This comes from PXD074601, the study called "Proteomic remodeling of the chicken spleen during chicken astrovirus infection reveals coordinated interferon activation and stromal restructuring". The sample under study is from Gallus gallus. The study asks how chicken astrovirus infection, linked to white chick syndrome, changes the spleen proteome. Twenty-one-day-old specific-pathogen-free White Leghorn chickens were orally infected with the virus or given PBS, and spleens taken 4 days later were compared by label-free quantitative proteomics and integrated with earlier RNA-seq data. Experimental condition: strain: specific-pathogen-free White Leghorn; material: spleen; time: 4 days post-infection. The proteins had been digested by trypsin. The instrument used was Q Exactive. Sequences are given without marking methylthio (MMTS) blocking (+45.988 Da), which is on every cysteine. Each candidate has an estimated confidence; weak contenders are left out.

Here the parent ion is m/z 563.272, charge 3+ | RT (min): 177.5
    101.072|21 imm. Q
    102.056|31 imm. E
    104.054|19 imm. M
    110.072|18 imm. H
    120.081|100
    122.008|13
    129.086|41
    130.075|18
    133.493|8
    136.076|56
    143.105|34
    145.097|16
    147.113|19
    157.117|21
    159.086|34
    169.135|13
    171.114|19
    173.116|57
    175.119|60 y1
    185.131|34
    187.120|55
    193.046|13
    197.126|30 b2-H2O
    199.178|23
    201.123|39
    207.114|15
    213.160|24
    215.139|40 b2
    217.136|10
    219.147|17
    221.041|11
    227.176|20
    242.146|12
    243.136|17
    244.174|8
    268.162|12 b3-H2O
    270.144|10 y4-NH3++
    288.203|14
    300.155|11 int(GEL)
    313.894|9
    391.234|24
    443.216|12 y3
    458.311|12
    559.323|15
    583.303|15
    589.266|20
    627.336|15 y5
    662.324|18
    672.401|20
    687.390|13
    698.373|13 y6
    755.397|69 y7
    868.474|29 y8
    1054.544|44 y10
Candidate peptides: {"ITACAQGELGAALMHR": "almost certain"}
Mods: only the fixed ones
Calculated monoisotopic mass: 1686.8004 Da
Matched intensity: 32%
Backbone bonds with an ion: 8 of 15
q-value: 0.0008